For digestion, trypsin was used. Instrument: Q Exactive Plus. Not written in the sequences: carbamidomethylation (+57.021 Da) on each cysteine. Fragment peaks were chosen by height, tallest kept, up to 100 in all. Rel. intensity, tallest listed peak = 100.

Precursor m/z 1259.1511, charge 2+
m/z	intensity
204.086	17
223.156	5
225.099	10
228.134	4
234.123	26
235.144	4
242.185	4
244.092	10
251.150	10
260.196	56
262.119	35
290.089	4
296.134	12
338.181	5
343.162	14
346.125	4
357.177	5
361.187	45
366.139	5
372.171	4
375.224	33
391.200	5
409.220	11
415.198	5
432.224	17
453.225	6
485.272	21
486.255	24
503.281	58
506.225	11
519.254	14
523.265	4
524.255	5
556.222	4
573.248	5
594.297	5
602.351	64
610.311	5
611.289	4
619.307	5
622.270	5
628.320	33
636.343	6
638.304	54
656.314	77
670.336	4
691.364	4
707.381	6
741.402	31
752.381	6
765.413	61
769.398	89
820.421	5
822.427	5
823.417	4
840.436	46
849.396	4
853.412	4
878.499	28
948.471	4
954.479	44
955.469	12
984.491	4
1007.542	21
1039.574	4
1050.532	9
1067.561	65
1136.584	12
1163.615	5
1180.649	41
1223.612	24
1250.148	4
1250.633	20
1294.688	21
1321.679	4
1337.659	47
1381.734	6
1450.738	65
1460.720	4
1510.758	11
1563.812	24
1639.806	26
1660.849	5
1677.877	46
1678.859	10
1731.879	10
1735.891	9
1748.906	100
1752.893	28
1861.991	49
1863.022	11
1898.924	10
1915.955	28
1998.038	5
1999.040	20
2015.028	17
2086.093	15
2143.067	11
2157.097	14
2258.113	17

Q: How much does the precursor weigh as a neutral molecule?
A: 2516.288 Da, calculated as (m/z − 1.00728) × 2.

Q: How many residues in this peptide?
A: 22 amino acid residues.

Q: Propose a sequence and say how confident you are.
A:
- NFVASHIANILNSEELYVQDLK - 0.99

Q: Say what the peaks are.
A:
1748.906  y15
769.398  b7
656.314  b6
1067.561  b10
1450.738  y12
602.351  y5
765.413  y6
503.281  y4
260.196  y2
638.304  b6-H2O
1861.991  y16
1337.659  y11
840.436  b8
1677.877  y14
361.187  b3
954.479  b9
1180.649  b11
262.119  b2
628.320  a6
375.224  y3
741.402  a7
1915.955  b17
878.499  y7
1752.893  b16
1639.806  b15
234.123  a2
1223.612  y10
486.255  y4-NH3
1563.812  y13
485.272  y4-H2O
1294.688  b12
1007.542  y8
1250.633  p-NH3++
1999.040  y17
432.224  b4
2015.028  b18
2258.113  b20
2086.093  y18
343.162  internal-VQD
519.254  b5
2157.097  y19
296.134  internal-ASH
1136.584  y9
1510.758  b14
506.225  internal-YVQD
409.220  internal-ASHI
2143.067  b19
1898.924  b17-NH3
251.150  internal-HI
244.092  internal-QD
225.099  internal-SH
1731.879  y15-NH3
1050.532  b10-NH3
1381.734  b13
223.156  internal-HI-CO
357.177  internal-QDL
338.181  internal-SHI
415.198  b4-NH3
1660.849  y14-NH3
1163.615  b11-NH3
822.427  b8-H2O
391.200  internal-YVQ
1250.148  p-H2O++
228.134  internal-NI
242.185  y2-H2O
1039.574  a10
346.125  internal-SEE
691.364  b13++
823.417  b8-NH3

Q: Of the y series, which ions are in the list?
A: y2, y3, y4, y5, y6, y7, y8, y9, y10, y11, y12, y13, y14, y15, y16, y17, y18 and y19.

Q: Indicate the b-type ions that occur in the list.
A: b2, b3, b4, b5, b6, b7, b8, b9, b10, b11, b12, b13, b14, b15, b16, b17, b18, b19 and b20.

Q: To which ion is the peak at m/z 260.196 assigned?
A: At m/z 260.196: y2, corresponding to the last 2 residues (LK), charge 1+.